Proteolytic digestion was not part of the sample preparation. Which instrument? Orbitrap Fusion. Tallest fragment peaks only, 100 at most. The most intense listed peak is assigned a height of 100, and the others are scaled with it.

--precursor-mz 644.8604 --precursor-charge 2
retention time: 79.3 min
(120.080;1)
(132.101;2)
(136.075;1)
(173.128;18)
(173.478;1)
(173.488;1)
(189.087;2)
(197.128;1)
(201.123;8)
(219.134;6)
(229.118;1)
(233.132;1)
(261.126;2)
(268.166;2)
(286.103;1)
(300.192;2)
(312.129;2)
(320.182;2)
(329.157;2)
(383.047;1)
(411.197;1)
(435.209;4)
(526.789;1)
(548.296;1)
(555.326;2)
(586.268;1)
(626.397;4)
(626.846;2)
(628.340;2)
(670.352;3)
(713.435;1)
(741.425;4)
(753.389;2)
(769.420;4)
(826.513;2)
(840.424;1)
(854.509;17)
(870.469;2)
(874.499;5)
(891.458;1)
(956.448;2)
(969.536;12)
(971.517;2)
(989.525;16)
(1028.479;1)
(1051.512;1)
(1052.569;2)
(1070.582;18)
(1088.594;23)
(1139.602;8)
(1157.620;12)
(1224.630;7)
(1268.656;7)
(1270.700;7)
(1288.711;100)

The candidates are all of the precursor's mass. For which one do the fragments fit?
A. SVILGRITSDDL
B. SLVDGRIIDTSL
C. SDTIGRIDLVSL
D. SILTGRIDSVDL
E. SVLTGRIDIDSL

Choose B, SLVDGRIIDTSL. b and y ions matched in the spectrum: 5 for A, 16 for B, 5 for C, 4 for D and 6 for E.

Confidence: almost certain, 99%
Interpreted peaks: 132.101 is y1, 219.134 is y2, 320.182 is y3, 435.209 is y4, 548.296 is y5, 874.499 is y8, 989.525 is y9, 1088.594 is y10, 201.123 is b2, 300.192 is b3, 628.340 is b6, 741.425 is b7, 854.509 is b8, 969.536 is b9, 1070.582 is b10, 1157.620 is b11, 971.517 is y9-H2O, 1052.569 is b10-H2O, 526.789 is b10-H2O 2+, 1139.602 is b11-H2O, 173.128 is a2, 713.435 is a7, 826.513 is a8, 1288.711 is prec, 189.087 is TS internal, 229.118 is ID internal, 329.157 is DGR internal